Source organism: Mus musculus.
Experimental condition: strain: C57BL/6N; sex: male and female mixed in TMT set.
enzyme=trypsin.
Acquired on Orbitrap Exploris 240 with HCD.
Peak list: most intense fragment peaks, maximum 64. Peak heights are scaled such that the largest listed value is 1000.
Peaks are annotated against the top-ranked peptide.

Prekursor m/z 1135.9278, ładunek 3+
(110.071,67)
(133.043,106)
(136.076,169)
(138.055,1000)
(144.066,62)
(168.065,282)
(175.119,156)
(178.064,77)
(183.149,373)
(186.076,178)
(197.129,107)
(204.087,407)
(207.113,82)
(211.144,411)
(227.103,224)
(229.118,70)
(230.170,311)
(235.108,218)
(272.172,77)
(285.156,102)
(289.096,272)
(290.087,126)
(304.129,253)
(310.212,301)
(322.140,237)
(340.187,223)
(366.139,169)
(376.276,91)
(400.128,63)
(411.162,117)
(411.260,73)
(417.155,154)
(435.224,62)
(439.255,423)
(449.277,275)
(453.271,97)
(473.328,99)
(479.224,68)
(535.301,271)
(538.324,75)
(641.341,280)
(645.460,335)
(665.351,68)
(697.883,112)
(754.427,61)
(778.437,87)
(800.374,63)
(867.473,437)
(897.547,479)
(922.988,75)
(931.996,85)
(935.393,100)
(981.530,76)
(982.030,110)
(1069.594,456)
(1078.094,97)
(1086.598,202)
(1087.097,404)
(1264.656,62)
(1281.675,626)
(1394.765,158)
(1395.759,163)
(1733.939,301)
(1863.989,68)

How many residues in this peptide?
Residues: 28.

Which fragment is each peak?
175.119 [y1]; 645.460 [y3]; 897.547 [y5]; 449.277 [y5^2]; 1069.594 [y7]; 535.301 [y7^2]; 1281.675 [y9]; 641.341 [y9^2]; 1394.765 [y10]; 697.883 [y10^2]; 754.427 [y11^2]; 1733.939 [y13]; 867.473 [y13^2]; 931.996 [y14^2]; 981.530 [y15^2]; 1086.598 [y17^2]; 235.108 [b2]; 322.140 [b3]; 435.224 [b4]; 1264.656 [y9-NH3]; 922.988 [y14-H2O^2]; 304.129 [b3-H2O]; 207.113 [a2]; 183.149 [internal PI-CO]; 197.129 [internal VP]; 211.144 [internal PI]; 227.103 [internal EP]; 229.118 [internal VE]; 285.156 [internal NGI]; 289.096 [internal C(+57.02)Q]; 310.212 [internal IVP]; 340.187 [internal PEI]; 417.155 [internal C(+57.02)QQ]; 439.255 [internal PIVE]; 453.271 [internal PEIL]; 665.351 [internal PIVEPE]; 110.071 [H immonium]; 133.043 [C(cam) immonium]; 136.076 [Y immonium]; 230.170 [cleaved tag]; 982.030 [y15^2 13C]; 1087.097 [y17^2 13C]; 1395.759 [y10 13C]

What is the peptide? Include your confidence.
  YASIC(+57.02)QQNGIVPIVEPEILPDGDHDLK(+229.16)R (very high, 99%)

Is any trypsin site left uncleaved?
1 missed: after K27.

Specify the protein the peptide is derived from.
Fructose-bisphosphate aldolase C (Aldoc, P05063), residues 174 to 201; number of other genes with the same peptide: 1.

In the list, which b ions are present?
b2, b3 and b4.

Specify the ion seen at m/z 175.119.
It is y1 at m/z 175.119: the last residue (R), charge 1+.